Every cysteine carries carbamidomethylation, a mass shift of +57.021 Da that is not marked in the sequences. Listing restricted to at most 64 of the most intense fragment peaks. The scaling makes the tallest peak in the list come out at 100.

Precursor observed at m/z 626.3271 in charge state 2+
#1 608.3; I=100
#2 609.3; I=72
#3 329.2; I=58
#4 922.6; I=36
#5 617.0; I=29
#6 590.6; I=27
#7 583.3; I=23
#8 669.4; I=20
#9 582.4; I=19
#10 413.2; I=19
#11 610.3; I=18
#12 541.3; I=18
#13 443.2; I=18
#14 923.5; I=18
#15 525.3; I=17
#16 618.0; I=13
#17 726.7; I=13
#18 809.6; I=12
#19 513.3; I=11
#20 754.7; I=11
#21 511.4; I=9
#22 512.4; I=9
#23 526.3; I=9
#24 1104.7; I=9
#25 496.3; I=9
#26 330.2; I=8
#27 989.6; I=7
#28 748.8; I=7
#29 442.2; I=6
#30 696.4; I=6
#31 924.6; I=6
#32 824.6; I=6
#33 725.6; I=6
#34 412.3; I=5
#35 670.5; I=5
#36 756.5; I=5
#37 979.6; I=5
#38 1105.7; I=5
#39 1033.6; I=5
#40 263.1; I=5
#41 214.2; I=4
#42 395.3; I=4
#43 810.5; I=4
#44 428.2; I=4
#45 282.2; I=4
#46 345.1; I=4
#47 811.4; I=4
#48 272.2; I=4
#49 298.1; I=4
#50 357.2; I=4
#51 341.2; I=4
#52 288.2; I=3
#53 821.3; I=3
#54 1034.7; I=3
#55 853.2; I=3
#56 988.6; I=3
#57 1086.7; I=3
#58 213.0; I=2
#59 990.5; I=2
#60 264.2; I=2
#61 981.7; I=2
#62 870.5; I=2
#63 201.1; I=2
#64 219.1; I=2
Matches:
- IITLDLSNYAE, highly likely
PTMs: none
Elemental formula: C56H90N12O20
Error: +0.2 ppm
Share of listed intensity explained: 15%
Species: Saccharomyces cerevisiae
Precursor neutral mass: 1250.640 Da
Residues the ladder does not order: I1-D5
Assigned peaks: y5 583.3, b6 669.4, a4 413.2, b10 1104.7, y4 496.3, y6 696.4, b6 iso1 670.5, b7 756.5, b10 iso1 1105.7, b9 1033.6, b9 iso1 1034.7, b10-18 1086.7, b8 870.5, y2-18 201.1, y2 219.1

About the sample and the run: The biological material was derived from Saccharomyces cerevisiae. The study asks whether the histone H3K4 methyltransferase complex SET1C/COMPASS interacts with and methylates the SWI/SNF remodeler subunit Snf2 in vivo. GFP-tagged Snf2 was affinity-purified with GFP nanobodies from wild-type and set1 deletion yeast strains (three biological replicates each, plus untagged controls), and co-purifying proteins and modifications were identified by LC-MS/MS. Experimental condition: material: Snf2-GFP affinity purification; extract: GFP nanobody pull-down, in-gel trypsin digest. Digestion: trypsin. MS instrument: Orbitrap Fusion. Low-resolution MS/MS; allow 0.5 m/z on fragment masses.